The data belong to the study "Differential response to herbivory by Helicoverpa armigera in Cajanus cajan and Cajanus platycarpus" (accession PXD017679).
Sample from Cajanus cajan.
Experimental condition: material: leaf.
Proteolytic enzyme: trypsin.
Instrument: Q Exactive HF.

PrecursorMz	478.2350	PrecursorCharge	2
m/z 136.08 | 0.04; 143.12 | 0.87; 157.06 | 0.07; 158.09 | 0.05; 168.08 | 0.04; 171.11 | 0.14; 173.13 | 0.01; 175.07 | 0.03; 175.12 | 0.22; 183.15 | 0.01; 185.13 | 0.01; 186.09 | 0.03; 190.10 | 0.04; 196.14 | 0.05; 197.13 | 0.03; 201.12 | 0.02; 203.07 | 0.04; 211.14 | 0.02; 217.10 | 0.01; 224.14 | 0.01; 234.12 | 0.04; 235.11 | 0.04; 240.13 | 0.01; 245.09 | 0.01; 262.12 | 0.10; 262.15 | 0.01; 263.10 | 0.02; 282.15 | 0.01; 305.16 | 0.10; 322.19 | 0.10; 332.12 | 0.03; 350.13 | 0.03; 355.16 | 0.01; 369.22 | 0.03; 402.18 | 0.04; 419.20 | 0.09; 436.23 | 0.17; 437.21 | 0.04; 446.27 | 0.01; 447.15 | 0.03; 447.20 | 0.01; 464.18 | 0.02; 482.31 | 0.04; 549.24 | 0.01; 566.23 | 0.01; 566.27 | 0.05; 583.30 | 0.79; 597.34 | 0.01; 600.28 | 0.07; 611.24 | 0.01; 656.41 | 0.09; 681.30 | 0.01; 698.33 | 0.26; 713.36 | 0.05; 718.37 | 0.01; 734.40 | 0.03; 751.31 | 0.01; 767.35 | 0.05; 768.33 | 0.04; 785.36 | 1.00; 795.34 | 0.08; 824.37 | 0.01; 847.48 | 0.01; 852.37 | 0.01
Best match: GLSDFNFR (0.99)
Modified residues: none
Calculated monoisotopic mass: 954.4559 Da
Backbone bonds with an ion: 6 of 7
Protein match: Protein kinase domain-containing protein (KK1_005003, A0A151TZG7)
Protein's organism: Cajanus cajan
Measured neutral mass: 954.455 Da
Residues whose order the peaks leave open: G1-L2
Peak assignments:
143.12,a2
158.09,y1-NH3
171.11,b2
173.13,internal LS-CO
175.07,internal SD-CO
175.12,y1
201.12,internal LS
203.07,internal SD
234.12,internal FN-CO
235.11,internal DF-CO
240.13,b3-H2O
262.12,internal FN
263.10,internal DF
305.16,y2-NH3
322.19,y2
332.12,internal SDF-H2O
350.13,internal SDF
355.16,b4-H2O
419.20,y3-NH3
436.23,y3
464.18,internal SDFN
566.27,y4-NH3
583.30,y4
681.30,y5-NH3
698.33,y5
767.35,y6-H2O
768.33,y6-NH3
785.36,y6